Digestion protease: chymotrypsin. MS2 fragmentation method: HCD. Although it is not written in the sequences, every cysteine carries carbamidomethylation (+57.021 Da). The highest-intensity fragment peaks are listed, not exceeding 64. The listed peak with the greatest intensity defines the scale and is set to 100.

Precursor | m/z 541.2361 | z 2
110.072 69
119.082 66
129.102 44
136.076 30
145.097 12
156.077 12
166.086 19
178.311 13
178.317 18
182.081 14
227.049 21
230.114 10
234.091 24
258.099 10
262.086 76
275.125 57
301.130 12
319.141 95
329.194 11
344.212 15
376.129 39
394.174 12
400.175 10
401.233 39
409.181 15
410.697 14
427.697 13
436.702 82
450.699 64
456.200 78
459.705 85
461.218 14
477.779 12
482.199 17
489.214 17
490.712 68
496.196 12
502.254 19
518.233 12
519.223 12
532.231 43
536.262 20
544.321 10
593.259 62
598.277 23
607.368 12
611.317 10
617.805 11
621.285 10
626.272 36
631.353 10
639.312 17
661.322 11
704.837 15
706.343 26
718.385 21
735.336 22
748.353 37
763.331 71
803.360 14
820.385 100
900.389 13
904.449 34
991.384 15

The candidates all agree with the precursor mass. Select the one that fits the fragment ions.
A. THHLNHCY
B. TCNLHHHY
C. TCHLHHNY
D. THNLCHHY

Choice B, TCNLHHHY.

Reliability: 99%
Ion assignments: Imm-H 110.072; Imm-Y 136.076; y1 182.081; a2 234.091; b2 262.086; int HH 275.125; y2-18 301.130; y2 319.141; b3 376.129; y6^2 410.697; b7^2 450.699; y3 456.200; a4 461.218; y7-17^2 482.199; b4 489.214; y7^2 490.712; int NLHH 502.254; prec-18^2 532.231; y4 593.259; a5 598.277; b5 626.272; y5 706.343; a6 735.336; b6 763.331; y6-17 803.360; y6 820.385; b7 900.389